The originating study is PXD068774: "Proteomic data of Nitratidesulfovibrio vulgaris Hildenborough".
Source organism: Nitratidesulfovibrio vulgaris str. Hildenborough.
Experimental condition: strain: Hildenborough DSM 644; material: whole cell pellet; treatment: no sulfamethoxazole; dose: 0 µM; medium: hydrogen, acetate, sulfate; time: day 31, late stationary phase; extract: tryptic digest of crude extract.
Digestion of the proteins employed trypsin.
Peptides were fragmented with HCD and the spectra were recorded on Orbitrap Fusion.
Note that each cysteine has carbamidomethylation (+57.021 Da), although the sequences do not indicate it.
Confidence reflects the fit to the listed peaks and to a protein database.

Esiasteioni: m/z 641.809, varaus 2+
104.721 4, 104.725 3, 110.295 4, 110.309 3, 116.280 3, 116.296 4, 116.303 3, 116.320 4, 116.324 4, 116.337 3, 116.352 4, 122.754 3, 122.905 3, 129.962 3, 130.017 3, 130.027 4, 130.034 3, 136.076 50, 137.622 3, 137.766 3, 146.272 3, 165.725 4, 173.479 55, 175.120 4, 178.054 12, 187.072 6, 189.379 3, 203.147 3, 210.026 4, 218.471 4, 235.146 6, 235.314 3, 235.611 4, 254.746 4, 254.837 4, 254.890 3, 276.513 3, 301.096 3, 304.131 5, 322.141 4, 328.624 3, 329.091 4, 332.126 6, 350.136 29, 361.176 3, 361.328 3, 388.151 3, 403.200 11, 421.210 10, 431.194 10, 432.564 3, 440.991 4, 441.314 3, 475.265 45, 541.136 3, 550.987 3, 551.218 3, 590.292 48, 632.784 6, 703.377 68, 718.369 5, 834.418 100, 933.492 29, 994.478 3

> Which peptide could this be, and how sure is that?
EGYVMLN(deam)GATAR
How sure: 99%

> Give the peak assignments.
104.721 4 [none], 104.725 3 [none], 110.295 4 [none], 110.309 3 [none], 116.280 3 [none], 116.296 4 [none], 116.303 3 [none], 116.320 4 [none], 116.324 4 [none], 116.337 3 [none], 116.352 4 [none], 122.754 3 [none], 122.905 3 [none], 129.962 3 [none], 130.017 3 [none], 130.027 4 [none], 130.034 3 [none], 136.076 50 [imm. Y], 137.622 3 [none], 137.766 3 [none], 146.272 3 [none], 165.725 4 [none], 173.479 55 [none], 175.120 4 [y1], 178.054 12 [none], 187.072 6 [b2], 189.379 3 [none], 203.147 3 [none], 210.026 4 [none], 218.471 4 [none], 235.146 6 [none], 235.314 3 [none], 235.611 4 [none], 254.746 4 [none], 254.837 4 [none], 254.890 3 [none], 276.513 3 [none], 301.096 3 [none], 304.131 5 [none], 322.141 4 [a3], 328.624 3 [none], 329.091 4 [none], 332.126 6 [b3-H2O], 350.136 29 [b3], 361.176 3 [none], 361.328 3 [none], 388.151 3 [none], 403.200 11 [none], 421.210 10 [none], 431.194 10 [b4-H2O], 432.564 3 [none], 440.991 4 [none], 441.314 3 [none], 475.265 45 [y5], 541.136 3 [none], 550.987 3 [none], 551.218 3 [none], 590.292 48 [y6], 632.784 6 [none], 703.377 68 [y7], 718.369 5 [none], 834.418 100 [y8], 933.492 29 [y9], 994.478 3 [none]

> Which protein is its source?
Menaquinone reductase, molybdopterin-binding-like subunit (qrcB, Q72E84), residues 597 to 608.

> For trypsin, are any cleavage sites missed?
The peptide contains none.